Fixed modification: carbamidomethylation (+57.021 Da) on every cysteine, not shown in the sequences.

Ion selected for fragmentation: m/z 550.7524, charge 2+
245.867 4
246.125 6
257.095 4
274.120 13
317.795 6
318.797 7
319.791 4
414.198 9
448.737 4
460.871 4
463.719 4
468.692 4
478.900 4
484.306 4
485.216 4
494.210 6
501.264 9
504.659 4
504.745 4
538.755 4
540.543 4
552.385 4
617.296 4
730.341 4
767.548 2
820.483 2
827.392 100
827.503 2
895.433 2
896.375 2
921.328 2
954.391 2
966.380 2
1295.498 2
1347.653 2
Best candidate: LCPNDPDAAK
Match probability: 50%
Could also be: ICPNDPDAAK (confidence 50%)
I/L variants: identical fragment masses.
Precursor neutral mass: 1099.490 Da
Ions assigned under the best match:
y5: 501.264
y7: 730.341
y8: 827.392
y8^2: 414.198
y9^2: 494.210
b2: 274.120
b4: 485.216
b9: 954.391
a2: 246.125

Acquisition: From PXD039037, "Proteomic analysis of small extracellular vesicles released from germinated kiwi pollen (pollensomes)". Sample source (organism): Actinidia chinensis. The sample: material: extracellular vesicles from pollen; treatment: germinated pollen; medium: germination medium (10% sucrose, boric acid, calcium nitrate). The peptides result from digestion with trypsin. The peptides were measured on TripleTOF 6600.